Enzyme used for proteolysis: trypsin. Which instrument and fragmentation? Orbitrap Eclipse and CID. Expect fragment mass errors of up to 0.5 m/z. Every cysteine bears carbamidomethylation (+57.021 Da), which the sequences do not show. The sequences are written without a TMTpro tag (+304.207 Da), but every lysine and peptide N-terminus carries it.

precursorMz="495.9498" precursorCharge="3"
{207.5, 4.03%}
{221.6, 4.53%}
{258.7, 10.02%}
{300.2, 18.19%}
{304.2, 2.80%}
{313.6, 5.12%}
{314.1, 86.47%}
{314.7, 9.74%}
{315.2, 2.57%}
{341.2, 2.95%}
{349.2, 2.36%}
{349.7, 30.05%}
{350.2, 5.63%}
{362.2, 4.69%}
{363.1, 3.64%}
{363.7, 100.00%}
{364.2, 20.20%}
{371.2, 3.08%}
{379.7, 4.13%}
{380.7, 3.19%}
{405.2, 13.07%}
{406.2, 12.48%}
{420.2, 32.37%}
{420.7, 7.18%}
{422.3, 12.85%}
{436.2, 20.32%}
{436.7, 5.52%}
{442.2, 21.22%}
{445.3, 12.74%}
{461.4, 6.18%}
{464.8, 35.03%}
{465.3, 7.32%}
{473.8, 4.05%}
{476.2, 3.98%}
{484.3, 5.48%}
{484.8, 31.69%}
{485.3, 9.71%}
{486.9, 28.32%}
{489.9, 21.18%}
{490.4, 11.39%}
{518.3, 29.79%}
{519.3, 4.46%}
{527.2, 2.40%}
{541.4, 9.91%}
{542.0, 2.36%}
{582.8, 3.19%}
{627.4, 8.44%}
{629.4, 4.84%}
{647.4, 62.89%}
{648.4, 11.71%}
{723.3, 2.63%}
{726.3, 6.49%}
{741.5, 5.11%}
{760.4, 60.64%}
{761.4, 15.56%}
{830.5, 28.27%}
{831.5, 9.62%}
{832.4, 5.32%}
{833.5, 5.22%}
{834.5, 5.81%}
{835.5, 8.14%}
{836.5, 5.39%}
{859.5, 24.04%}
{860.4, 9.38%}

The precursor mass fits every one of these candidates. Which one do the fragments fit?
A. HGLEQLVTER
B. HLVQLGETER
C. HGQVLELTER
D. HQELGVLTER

Answer: C (HGQVLELTER). Matched b and y ions stand at 7 for A, 6 for B, 16 for C and 8 for D.

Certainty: 99%
Peak labels: 304.2 y2 +ER; 405.2 y3 +T; 518.3 y4 +L; 647.4 y5 +E; 760.4 y6 +L; 859.5 y7 +V; 442.2 b1 +H; 627.4 b3 +GQ; 314.1 b3 2+; 726.3 b4 +V; 363.7 b4 2+; 420.2 b5 2+ +L; 484.8 b6 2+ +E; 541.4 b7 2+ +L; 519.3 y4 M+1; 648.4 y5 M+1; 761.4 y6 M+1; 860.4 y7 M+1